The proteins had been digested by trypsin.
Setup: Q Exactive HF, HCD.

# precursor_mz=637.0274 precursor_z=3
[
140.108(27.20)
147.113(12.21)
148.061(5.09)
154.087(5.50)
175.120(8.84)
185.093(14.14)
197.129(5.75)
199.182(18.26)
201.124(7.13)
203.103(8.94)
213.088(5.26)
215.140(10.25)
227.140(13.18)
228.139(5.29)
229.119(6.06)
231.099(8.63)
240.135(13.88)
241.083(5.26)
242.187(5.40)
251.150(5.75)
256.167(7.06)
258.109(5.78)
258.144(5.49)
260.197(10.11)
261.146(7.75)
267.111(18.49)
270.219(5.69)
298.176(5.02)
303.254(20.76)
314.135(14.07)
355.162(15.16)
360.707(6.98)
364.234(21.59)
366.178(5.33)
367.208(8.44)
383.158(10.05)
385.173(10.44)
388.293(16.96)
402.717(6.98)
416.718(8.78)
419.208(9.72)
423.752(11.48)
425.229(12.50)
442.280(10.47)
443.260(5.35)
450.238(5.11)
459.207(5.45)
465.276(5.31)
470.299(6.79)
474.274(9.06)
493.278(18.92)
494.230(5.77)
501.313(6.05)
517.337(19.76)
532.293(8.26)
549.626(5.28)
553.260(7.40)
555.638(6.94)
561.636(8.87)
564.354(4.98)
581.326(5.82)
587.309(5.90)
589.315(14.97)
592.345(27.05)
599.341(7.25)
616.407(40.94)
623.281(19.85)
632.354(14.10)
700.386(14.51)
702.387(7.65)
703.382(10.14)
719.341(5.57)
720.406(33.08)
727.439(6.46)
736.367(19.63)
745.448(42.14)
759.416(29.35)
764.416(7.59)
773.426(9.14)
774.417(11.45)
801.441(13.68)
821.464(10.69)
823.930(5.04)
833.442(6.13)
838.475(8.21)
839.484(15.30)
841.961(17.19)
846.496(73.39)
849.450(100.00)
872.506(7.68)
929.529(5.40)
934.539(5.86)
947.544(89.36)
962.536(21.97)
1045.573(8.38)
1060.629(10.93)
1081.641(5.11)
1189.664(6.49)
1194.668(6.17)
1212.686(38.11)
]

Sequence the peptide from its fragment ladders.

Precursor (3+) at m/z 637.0274: neutral mass 1908.060 Da.

y ladder (C-terminus first), start = water + proton (19.018):
y1 147.113: +128.095 = K
y2 260.197: +113.084 = L/I
y3 388.293: +128.096 = K
y4 517.337: +129.044 = E
y5 616.407: +99.070 = V
y6 745.448: +129.041 = E
y7 846.496: +101.048 = T
y8 947.544: +101.048 = T
y9 1060.629: +113.085 = L/I
y10 1189.664: +129.035 = E
Going from the last y ion to the whole peptide (MH+): 719.40 = an unread stretch

Stepping through the b ions from the N-terminus, beginning from a proton (1.007):
b 364.234: +363.227 = an unread stretch
b 493.278: +129.044 = E
b 592.345: +99.067 = V
b 720.406: +128.061 = Q
b 849.450: +129.044 = E
b 962.536: +113.086 = L/I

Together the steps give (363.227 Da)EVQELTTEVEKLK, with each open stretch written as its mass. L is written for L/I.

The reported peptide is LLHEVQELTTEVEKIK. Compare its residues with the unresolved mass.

The gap of 363.227 is LLH, calculated 363.227.
Whole peptide: calculated 1908.057 Da, measured 1908.060.

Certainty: high
Peaks accounted for: {"147.113": "y1+ +K", "260.197": "y2+ +I", "388.293": "y3+ +K", "517.337": "y4+ +E", "616.407": "y5+ +V", "745.448": "y6+ +E", "846.496": "y7+ +T", "423.752": "y7++", "947.544": "y8+ +T", "474.274": "y8++", "1060.629": "y9+ +L", "1189.664": "y10+ +E", "773.426": "y13++ +EVQ", "841.961": "y14++ +H", "561.636": "y14+++", "364.234": "b3+ +LLH", "493.278": "b4+ +E", "592.345": "b5+ +V", "720.406": "b6+ +Q", "360.707": "b6++", "849.450": "b7+ +E", "425.229": "b7++", "962.536": "b8+ +L", "532.293": "b9++ +T", "242.187": "y2-H2O+", "727.439": "y6-H2O+", "929.529": "y8-H2O+", "465.276": "y8-H2O++", "700.386": "y12-NH3++", "764.416": "y13-H2O++", "833.442": "y14-NH3++", "703.382": "b6-NH3+", "416.718": "b7-NH3++", "1045.573": "b9-H2O+", "199.182": "a2+", "564.354": "a5+", "934.539": "a8+", "185.093": "int TT-H2O", "197.129": "int LT-H2O", "201.124": "int EV-CO", "203.103": "int TT", "213.088": "int TE-H2O", "215.140": "int LT", "229.119": "int EV", "231.099": "int TE", "240.135": "int EK-H2O", "251.150": "int LH", "258.109": "int QE", "258.144": "int EK", "267.111": "int HE", "366.178": "int HEV", "459.207": "int TEVE", "470.299": "int VEKI"}